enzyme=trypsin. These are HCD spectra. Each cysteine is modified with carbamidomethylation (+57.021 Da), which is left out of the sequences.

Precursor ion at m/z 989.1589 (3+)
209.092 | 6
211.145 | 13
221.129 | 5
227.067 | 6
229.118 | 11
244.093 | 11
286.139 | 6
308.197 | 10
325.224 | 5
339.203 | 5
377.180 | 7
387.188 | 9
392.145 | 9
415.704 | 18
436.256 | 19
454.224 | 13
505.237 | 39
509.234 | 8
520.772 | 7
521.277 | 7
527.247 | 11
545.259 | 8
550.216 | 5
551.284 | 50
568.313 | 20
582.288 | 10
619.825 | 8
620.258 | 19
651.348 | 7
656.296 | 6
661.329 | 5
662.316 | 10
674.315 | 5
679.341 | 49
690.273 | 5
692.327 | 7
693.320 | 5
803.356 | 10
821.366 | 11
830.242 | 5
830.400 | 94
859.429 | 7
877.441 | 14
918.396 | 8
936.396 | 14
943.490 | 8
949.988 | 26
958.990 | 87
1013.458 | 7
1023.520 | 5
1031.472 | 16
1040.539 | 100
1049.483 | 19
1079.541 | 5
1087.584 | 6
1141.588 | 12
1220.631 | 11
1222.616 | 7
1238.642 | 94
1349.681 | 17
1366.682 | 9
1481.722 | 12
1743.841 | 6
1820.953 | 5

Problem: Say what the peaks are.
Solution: 377.180 is y3; 505.237 is y4; 620.258 is y5; 830.400 is y7; 415.704 is y7(2+); 943.490 is y8; 1040.539 is y9; 520.772 is y9(2+); 1141.588 is y10; 1238.642 is y11; 619.825 is y11(2+); 1366.682 is y12; 1481.722 is y13; 958.990 is y17(2+); 229.118 is b2; 286.139 is b3; 387.188 is b4; 545.259 is b6; 692.327 is b7; 821.366 is b8; 936.396 is b9; 1049.483 is b10; 1023.520 is y9-17; 1220.631 is y11-18; 1349.681 is y12-17; 949.988 is y17-18(2+); 527.247 is b6-18; 674.315 is b7-18; 803.356 is b8-18; 918.396 is b9-18; 1031.472 is b10-18; 211.145 is int(LP); 244.093 is int(QD); 308.197 is int(LPP); 339.203 is int(PLQ); 392.145 is int(FED); 436.256 is int(PPLQ); 551.284 is int(PPLQD); 582.288 is int(PLQDQ); 679.341 is int(PPLQDQ); 521.277 is y9(2+) 13C

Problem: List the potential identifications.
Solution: DLGTSAFEDLPPLQDQPTPLPIDQSDR
Confidence: almost certain

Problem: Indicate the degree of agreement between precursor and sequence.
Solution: m/z (calc) = 989.1524; error = +6.6 ppm.

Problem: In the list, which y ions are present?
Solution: y3, y4, y5, y7, y8, y9, y10, y11, y12, y13 and y17.

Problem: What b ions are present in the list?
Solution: b2, b3, b4, b6, b7, b8, b9 and b10.